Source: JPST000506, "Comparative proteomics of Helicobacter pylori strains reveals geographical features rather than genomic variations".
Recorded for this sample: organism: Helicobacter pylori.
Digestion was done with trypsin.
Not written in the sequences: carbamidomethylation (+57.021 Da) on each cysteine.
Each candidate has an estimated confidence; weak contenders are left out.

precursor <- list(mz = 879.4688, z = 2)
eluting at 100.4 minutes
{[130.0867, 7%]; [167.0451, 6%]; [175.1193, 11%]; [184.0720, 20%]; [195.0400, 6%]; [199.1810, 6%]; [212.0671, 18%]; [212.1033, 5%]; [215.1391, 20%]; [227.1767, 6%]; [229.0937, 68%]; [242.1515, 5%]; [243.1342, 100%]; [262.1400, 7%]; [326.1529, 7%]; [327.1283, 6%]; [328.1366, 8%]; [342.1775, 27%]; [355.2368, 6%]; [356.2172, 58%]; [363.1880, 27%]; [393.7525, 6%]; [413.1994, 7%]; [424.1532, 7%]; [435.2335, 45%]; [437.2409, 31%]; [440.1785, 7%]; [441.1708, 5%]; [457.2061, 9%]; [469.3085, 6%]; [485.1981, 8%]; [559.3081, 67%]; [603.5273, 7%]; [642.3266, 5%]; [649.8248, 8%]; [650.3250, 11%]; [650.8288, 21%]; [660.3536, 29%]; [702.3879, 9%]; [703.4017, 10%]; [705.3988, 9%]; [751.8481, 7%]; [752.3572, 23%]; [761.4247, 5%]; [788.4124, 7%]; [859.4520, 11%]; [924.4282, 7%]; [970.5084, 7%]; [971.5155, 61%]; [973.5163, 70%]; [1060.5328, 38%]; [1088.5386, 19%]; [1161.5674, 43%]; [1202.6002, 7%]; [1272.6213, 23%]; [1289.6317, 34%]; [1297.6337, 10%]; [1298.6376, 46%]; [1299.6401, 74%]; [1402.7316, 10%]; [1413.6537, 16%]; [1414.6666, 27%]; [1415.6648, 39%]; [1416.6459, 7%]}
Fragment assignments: 130.0867 y1-NH3, 215.1391 a2, 243.1342 b2, 262.1400 y2, 355.2368 internal IIQ, 356.2172 b3, 363.1880 y3, 469.3085 b4, 559.3081 y5, 660.3536 y6, 788.4124 y7, 859.4520 y8, 970.5084 b9, 1060.5328 y10, 1161.5674 y11, 1272.6213 y12-NH3, 1289.6317 y12, 1402.7316 y13
Peptide: IEIIQTSNAQTPVTDK
Estimated probability: 55%
Not ruled out: IEILQTSNAQTPVTDK [40%]
I/L variants: identical fragment masses.
Precursor neutral mass: 1756.923 Da